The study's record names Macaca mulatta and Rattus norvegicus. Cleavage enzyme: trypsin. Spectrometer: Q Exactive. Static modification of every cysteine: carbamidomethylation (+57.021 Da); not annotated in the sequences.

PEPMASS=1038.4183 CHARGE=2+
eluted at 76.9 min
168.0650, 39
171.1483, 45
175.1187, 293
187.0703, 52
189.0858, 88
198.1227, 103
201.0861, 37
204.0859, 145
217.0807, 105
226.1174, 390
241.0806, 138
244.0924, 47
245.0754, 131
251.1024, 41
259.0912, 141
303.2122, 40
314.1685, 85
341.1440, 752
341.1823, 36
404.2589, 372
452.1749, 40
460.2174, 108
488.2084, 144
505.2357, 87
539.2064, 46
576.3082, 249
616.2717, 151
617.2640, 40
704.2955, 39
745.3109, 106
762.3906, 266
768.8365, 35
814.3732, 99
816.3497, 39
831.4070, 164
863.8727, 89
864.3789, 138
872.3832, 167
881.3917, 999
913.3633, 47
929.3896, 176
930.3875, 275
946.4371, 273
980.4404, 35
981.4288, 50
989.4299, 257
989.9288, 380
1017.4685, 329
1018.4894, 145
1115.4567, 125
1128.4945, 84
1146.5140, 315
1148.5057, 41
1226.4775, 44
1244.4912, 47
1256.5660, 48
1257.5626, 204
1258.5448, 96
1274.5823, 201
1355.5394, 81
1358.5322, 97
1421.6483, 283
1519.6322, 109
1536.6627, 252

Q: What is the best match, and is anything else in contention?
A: SEPQDFQEADS[Phospho]WGDTKR (confidence 99%)

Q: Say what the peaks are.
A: 175.12: y1, 187.07: int(AD), 189.09: a2, 198.12: int(PQ-CO), 201.09: int(EA), 217.08: b2, 226.12: int(PQ), 244.09: int(QD), 303.21: y2, 341.14: int(PQD), 404.26: y3, 539.21: b5-H2O, 576.31: y5, 616.27: int(PQDFQ), 704.30: b6, 745.31: int(PQDFQE), 762.39: y6, 768.84: y13-H3PO4++, 831.41: y7-H3PO4, 881.39: y15-H3PO4++, 929.39: y7, 930.39: y15++, 946.44: y8-H3PO4, 989.43: parent-H3PO4++, 989.93: parent-H3PO4++ isotope, 1017.47: y9-H3PO4, 1115.46: y9, 1146.51: y10-H3PO4, 1226.48: y10-H2O, 1244.49: y10, 1274.58: y11-H3PO4, 1355.54: y11-NH3, 1421.65: y12-H3PO4, 1519.63: y12, 1536.66: y13-H3PO4

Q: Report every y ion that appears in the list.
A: y1, y2, y3, y5, y6, y7, y9, y10, y12 and y15.

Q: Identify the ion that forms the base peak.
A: The peak at m/z 881.3917 is the ion y15-H3PO4++, which here means the last 15 residues (PQDFQEADSWGDTKR), charge 2+ after loss of phosphoric acid.

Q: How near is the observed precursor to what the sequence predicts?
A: Error -2.4 ppm vs. calculated m/z 1038.4207.